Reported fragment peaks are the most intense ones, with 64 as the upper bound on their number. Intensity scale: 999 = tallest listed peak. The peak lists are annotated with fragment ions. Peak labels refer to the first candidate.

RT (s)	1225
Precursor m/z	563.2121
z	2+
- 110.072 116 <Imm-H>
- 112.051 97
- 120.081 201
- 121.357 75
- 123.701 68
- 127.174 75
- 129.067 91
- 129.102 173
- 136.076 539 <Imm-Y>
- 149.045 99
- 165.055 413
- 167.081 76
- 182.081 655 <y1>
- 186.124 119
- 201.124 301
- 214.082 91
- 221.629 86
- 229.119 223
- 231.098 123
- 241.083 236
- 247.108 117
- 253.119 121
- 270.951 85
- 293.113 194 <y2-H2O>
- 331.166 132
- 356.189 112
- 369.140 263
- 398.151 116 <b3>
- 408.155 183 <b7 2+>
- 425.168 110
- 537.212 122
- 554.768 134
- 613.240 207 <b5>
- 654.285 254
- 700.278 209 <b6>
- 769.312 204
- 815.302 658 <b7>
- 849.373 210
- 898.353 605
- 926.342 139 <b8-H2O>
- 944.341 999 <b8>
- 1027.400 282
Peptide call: MEHSQSDEY - firm, 99%
Mods: none | Formula: C45H64N12O20S | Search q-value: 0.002 | Taxon: Homo sapiens | Measured neutral mass: 1124.410 Da | Residues the ladder does not order: M1-H3, S4-Q5

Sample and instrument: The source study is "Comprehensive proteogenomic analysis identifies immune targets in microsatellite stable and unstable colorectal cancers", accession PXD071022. The sample was prepared from Homo sapiens. Experimental condition: material: primary tumor tissue (large intestine); clinical group: colorectal adenocarcinoma; extract: HLA class I peptides (W6/32 immunoprecipitation). Peptides analyzed as is, no protease digest. Recorded on Orbitrap Ascend.